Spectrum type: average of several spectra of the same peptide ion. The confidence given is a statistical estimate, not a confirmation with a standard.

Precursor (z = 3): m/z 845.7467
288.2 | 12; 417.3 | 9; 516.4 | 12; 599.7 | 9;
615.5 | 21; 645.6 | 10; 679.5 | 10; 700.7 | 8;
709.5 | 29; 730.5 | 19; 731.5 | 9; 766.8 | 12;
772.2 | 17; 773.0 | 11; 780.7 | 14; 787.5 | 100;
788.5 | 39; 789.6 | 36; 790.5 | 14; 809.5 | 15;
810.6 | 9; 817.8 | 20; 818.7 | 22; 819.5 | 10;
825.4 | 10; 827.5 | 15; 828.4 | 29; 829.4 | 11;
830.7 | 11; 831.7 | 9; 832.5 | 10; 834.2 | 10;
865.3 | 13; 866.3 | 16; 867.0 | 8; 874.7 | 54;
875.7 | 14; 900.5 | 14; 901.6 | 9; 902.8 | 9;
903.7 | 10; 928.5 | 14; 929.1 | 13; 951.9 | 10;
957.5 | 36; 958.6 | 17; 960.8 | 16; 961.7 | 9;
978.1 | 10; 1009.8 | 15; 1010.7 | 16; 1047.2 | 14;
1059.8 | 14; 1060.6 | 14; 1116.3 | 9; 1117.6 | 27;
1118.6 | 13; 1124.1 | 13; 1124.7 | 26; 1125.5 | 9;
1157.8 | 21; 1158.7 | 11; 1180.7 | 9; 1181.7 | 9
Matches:
1) TTKLHVHDENNEC(cam)GIGDVVEIR	almost certain, 99%
Modified residues: carbamidomethylation on C13; Theoretical neutral mass: 2534.2183 Da; From protein: Small ribosomal subunit protein uS17 (rpsQ, P0AG63); Order taken from the database: T1-H5, H7-N11, I21-R22
Fragment ions:
288.2 | 12 (y2); 417.3 | 9 (y3); 516.4 | 12 (y4); 599.7 | 9 (n/a);
615.5 | 21 (y5); 645.6 | 10 (b11++); 679.5 | 10 (n/a); 700.7 | 8 (n/a);
709.5 | 29 (n/a); 730.5 | 19 (y6); 731.5 | 9 (y6 13C); 766.8 | 12 (n/a);
772.2 | 17 (n/a); 773.0 | 11 (n/a); 780.7 | 14 (n/a); 787.5 | 100 (y7);
788.5 | 39 (y7 13C); 789.6 | 36 (n/a); 790.5 | 14 (n/a); 809.5 | 15 (n/a);
810.6 | 9 (n/a); 817.8 | 20 (n/a); 818.7 | 22 (b14++); 819.5 | 10 (n/a);
825.4 | 10 (n/a); 827.5 | 15 (n/a); 828.4 | 29 (n/a); 829.4 | 11 (n/a);
830.7 | 11 (n/a); 831.7 | 9 (n/a); 832.5 | 10 (n/a); 834.2 | 10 (n/a);
865.3 | 13 (n/a); 866.3 | 16 (n/a); 867.0 | 8 (n/a); 874.7 | 54 (b15++);
875.7 | 14 (n/a); 900.5 | 14 (y8); 901.6 | 9 (y8 13C); 902.8 | 9 (n/a);
903.7 | 10 (b16++); 928.5 | 14 (y16++); 929.1 | 13 (n/a); 951.9 | 10 (n/a);
957.5 | 36 (y9); 958.6 | 17 (y9 13C); 960.8 | 16 (n/a); 961.7 | 9 (n/a);
978.1 | 10 (y17++); 1009.8 | 15 (n/a); 1010.7 | 16 (b18++); 1047.2 | 14 (n/a);
1059.8 | 14 (n/a); 1060.6 | 14 (n/a); 1116.3 | 9 (n/a); 1117.6 | 27 (y10);
1118.6 | 13 (y10 13C); 1124.1 | 13 (n/a); 1124.7 | 26 (b20++); 1125.5 | 9 (n/a);
1157.8 | 21 (n/a); 1158.7 | 11 (n/a); 1180.7 | 9 (n/a); 1181.7 | 9 (n/a)

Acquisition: organism=Escherichia coli. Fragmentation method: CID. Low-resolution MS/MS; allow 0.5 m/z on fragment masses.